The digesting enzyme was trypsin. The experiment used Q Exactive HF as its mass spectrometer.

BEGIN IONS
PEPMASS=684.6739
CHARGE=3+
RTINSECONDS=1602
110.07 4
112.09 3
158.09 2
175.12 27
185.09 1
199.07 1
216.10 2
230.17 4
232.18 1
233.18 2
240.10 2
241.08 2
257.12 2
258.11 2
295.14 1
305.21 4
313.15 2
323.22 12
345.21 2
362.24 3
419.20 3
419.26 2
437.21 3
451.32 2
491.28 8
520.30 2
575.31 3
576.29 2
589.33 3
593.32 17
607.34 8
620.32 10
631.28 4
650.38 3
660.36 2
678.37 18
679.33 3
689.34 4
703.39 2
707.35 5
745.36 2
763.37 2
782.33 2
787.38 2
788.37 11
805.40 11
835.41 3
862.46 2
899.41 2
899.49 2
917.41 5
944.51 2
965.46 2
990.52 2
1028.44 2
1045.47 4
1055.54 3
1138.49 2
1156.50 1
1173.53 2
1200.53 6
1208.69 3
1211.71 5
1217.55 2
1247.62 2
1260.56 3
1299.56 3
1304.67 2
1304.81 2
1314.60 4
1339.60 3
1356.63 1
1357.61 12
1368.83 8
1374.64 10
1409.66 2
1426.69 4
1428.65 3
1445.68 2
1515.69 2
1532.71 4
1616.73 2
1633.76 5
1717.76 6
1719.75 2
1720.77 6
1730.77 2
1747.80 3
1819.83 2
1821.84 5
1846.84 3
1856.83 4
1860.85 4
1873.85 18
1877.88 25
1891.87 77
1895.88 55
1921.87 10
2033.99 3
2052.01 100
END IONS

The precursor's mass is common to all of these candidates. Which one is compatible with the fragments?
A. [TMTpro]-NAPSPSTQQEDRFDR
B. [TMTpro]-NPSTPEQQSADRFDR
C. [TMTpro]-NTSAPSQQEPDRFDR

C
Series b and y, matched ions: 8 for A, 6 for B and 15 for C.

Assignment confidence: 0.99
Annotation: y1 = 175.12 | y3 = 437.21 | y4 = 593.32 | y6 = 805.40 | y11 = 1374.64 | y12 = 1445.68 | y13 = 1532.71 | y14 = 1633.76 | b1 = 419.26 | b2 = 520.30 | b3 = 607.34 | b4 = 678.37 | b6 = 862.46 | b7 = 990.52 | b9 = 1247.62 | y1-NH3 = 158.09 | y3-H2O = 419.20 | y4-H2O = 575.31 | y4-NH3 = 576.29 | y6-H2O = 787.38 | y6-NH3 = 788.37 | y7-NH3 = 917.41 | y8-NH3 = 1045.47 | y9-NH3 = 1173.53 | y10-NH3 = 1260.56 | y11-H2O = 1356.63 | y11-NH3 = 1357.61 | y12-NH3 = 1428.65 | y13-NH3 = 1515.69 | y14-NH3 = 1616.73 | b3-H2O = 589.33 | b4-H2O = 660.36 | a4 = 650.38 | p = 2052.01 | int. PSQ-H2O = 295.14 | int. PSQ = 313.15 | int. PDRFD = 631.28 | immonium R-NH3 = 112.09 | tag ion = 305.21